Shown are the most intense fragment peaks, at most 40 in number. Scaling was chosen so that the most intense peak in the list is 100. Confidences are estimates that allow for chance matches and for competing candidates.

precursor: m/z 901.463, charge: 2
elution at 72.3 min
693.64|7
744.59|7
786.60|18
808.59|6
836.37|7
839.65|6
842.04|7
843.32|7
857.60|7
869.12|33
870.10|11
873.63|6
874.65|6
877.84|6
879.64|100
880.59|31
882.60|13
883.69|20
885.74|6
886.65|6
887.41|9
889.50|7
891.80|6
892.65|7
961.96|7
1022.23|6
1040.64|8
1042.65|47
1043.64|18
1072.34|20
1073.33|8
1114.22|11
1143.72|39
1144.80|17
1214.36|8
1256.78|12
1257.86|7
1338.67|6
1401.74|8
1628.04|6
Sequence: TEADELTYPMHILIR - 99%
Mods: none; Bonds covered: 8 of 14; Organism: Butyrivibrio fibrisolvens; Order not shown by the fragments: T1-E2, A3-D4, P9-I12
Matched peaks:
  693.64 y11++
  786.60 y13++
  842.04 y14-H2O++
  879.64 y7
  880.59 y7 iso1
  892.65 parent-H2O++
  1042.65 y8
  1043.64 y8 iso1
  1143.72 y9
  1144.80 y9 iso1
  1256.78 y10
  1257.86 y10 iso1
  1401.74 b12
  1628.04 b14

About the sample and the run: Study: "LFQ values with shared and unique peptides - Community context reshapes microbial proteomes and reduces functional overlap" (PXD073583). The sample: medium: YCFA medium. Peptides were generated by digestion with trypsin. Tandem mass spectra were obtained by CID. Fragment tolerance: 0.5 m/z.